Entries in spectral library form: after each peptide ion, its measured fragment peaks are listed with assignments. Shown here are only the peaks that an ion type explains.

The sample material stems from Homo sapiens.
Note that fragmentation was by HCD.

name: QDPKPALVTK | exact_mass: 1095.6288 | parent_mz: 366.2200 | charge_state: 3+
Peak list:
129.104|100 [y1-H2O+]
130.088|10 [y1-NH3+]
141.104|5 [int(PA-CO)]
147.114|33 [y1+]
169.099|6 [int(PA)]
201.126|6 [int(VT)]
216.100|5 [a2+]
226.085|39 [b2-H2O+]
226.157|44 [int(PK)]
227.067|7 [b2-NH3+]
230.153|4 [y2-H2O+]
244.095|6 [b2+]
248.163|40 [y2+]
282.183|4 [int(PAL)]
347.232|27 [y3+]
381.254|5 [int(PALV)]
427.285|21 [y8++]
460.316|17 [y4+]
482.304|6 [int(PALVT)]
507.332|7 [int(PKPAL)]
531.354|7 [y5+]
620.307|37 [b6-NH3+]
628.406|62 [y6+]
733.396|6 [b7-NH3+]
END
Match confidence: 99%